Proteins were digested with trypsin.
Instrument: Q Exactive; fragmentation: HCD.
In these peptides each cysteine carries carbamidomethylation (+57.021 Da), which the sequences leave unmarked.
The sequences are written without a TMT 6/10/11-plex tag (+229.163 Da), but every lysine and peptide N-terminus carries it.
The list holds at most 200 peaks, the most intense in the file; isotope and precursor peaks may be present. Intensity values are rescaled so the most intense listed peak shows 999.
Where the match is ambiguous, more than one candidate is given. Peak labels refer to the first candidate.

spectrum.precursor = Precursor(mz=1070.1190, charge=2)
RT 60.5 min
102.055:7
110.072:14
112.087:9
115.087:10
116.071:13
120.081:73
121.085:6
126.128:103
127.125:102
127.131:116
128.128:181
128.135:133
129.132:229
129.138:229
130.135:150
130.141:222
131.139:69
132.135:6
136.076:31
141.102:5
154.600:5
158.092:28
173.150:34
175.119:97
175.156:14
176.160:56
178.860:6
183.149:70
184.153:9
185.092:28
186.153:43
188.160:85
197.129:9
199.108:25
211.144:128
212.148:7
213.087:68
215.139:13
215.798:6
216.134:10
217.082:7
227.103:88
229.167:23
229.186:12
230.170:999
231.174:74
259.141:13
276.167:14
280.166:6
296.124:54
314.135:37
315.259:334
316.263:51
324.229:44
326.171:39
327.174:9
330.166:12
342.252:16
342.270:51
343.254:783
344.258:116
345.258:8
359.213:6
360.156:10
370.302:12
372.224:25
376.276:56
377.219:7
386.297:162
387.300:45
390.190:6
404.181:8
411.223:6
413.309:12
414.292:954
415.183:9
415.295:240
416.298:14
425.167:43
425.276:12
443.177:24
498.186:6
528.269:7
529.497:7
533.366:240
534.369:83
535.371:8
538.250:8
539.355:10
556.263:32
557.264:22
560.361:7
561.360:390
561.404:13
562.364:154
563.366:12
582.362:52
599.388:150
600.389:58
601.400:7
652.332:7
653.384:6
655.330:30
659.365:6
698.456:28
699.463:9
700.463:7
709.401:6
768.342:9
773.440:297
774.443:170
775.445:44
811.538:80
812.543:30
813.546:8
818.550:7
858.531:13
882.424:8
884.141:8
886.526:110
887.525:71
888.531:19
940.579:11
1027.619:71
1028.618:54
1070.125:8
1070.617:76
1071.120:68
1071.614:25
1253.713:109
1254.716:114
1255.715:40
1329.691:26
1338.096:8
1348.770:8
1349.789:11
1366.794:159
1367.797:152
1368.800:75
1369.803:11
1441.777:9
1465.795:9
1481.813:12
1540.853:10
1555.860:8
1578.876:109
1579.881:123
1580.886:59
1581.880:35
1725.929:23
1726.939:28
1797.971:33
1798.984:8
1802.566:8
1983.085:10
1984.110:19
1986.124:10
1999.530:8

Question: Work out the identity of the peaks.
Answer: 175.12 -> y1 +R, 276.17 -> y2 +T, 599.39 -> y5 +PLI, 698.46 -> y6 +V, 811.54 -> y7 +L, 940.58 -> y8 +E, 1027.62 -> y9 +S, 1253.71 -> y11 +PE, 1366.79 -> y12 +L, 1481.81 -> y13 +D, 1578.88 -> y14 +P, 1725.93 -> y15 +F, 343.25 -> b1 +L, 414.29 -> b2 +A, 561.36 -> b3 +F, 773.44 -> b5 +PD, 886.53 -> b6 +L, 1441.78 -> b11, 1540.85 -> b12 +V, 158.09 -> y1-NH3, 259.14 -> y2-NH3, 372.22 -> y3-NH3, 582.36 -> y5-NH3, 315.26 -> a1, 386.30 -> a2, 533.37 -> a3, 858.53 -> a6, 183.15 -> int LP-CO, 185.09 -> int PD-CO, 197.13 -> int VP, 199.11 -> int PE-CO, 211.14 -> int LP, 213.09 -> int PD, 215.14 -> int IT, 217.08 -> int ES, 227.10 -> int PE, 296.12 -> int PES-H2O, 314.14 -> int PES, 324.23 -> int PLI, 326.17 -> int PDL, 330.17 -> int SEL, 360.16 -> int FPD, 425.28 -> int PLIT, 443.18 -> int PESE, 556.26 -> int PESEL, 655.33 -> int PESELV, 102.06 -> immonium E, 112.09 -> immonium R-NH3, 120.08 -> immonium F, 230.17 -> whole tag, 126.13 -> tag reporter, 127.13 -> tag reporter, 127.13 -> tag reporter, 128.13 -> tag reporter, 128.14 -> tag reporter, 129.13 -> tag reporter, 129.14 -> tag reporter, 130.14 -> tag reporter, 130.14 -> tag reporter, 131.14 -> tag reporter, 121.09 -> immonium F iso1, 184.15 -> int LP-CO iso1, 212.15 -> int LP iso1, 231.17 -> whole tag iso1, 316.26 -> a1 iso1, 327.17 -> int PDL iso1, 344.26 -> b1 iso1, 387.30 -> a2 iso1, 415.30 -> b2 iso1, 416.30 -> b2 iso2, 534.37 -> a3 iso1, 535.37 -> a3 iso2, 557.26 -> int PESEL iso1, 562.36 -> b3 iso1, 563.37 -> b3 iso2, 600.39 -> y5 iso1, 699.46 -> y6 iso1, 700.46 -> y6 iso2, 774.44 -> b5 iso1, 775.45 -> b5 iso2, 812.54 -> y7 iso1, 813.55 -> y7 iso2, 887.53 -> b6 iso1, 888.53 -> b6 iso2, 1028.62 -> y9 iso1, 1254.72 -> y11 iso1, 1255.72 -> y11 iso2, 1367.80 -> y12 iso1, 1368.80 -> y12 iso2, 1369.80 -> y12 iso3, 1579.88 -> y14 iso1, 1580.89 -> y14 iso2, 1581.88 -> y14 iso3, 1726.94 -> y15 iso1

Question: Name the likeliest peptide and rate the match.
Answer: LAFPDLPESELVPLITR (confidence 99%)

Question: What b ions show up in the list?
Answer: b1, b2, b3, b5, b6, b11 and b12.

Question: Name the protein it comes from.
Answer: Arf-GAP with dual PH domain-containing protein 2 (Adap2, Q8R2V5), residues 238 to 254.